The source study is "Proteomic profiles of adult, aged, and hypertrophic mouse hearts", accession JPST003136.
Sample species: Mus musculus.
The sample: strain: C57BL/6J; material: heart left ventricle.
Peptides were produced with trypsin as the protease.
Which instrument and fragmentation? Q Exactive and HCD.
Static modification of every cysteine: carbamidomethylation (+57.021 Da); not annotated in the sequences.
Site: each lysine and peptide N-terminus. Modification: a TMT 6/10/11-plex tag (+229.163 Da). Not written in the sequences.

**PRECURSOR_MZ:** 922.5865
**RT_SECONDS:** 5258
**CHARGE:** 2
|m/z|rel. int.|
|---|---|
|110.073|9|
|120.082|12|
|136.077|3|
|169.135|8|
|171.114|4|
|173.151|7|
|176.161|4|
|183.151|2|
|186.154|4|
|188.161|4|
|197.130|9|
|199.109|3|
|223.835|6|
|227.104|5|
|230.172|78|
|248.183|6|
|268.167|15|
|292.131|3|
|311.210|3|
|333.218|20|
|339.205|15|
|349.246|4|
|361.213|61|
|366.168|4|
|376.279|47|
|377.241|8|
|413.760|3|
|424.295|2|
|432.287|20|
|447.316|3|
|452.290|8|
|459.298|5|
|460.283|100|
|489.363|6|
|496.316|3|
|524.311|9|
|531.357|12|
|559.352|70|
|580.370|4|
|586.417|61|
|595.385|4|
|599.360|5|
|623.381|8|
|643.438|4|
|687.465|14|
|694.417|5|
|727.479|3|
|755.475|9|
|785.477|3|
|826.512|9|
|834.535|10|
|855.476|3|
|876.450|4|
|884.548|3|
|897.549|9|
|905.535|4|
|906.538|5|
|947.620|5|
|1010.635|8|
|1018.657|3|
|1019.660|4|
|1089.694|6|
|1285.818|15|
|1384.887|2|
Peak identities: [(120.08, "imm(F)"), (169.14, "internal VP-CO"), (171.11, "internal VA"), (197.13, "internal VP"), (199.11, "internal TP"), (230.17, "intact tag"), (268.17, "internal PVA"), (333.22, "a1"), (339.21, "internal PVAA"), (361.21, "b1"), (376.28, "y1"), (432.29, "a2"), (452.29, "internal PVAAL"), (460.28, "b2"), (489.36, "y2"), (531.36, "a3"), (559.35, "b3"), (586.42, "y3"), (599.36, "internal PVAALF"), (687.47, "y4"), (727.48, "a5"), (755.48, "b5"), (826.51, "b6"), (834.54, "y5"), (897.55, "b7"), (947.62, "y6"), (1010.64, "b8"), (1018.66, "y7"), (1019.66, "y7 13C"), (1089.69, "y8"), (1285.82, "y10"), (1384.89, "y11")]
Call: MVVPVAALFTPLK 0.90
Modifications: only the fixed ones; Chemical formula: C83[13C]8H152N16[15N]2O19S; Calculated mass: 1843.1411 Da; Error: +9.4 ppm; Share of listed intensity explained: 82%; Bond coverage: 11 of 12; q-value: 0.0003; Observed mass: 1843.158 Da; Order taken from the database: P4-V5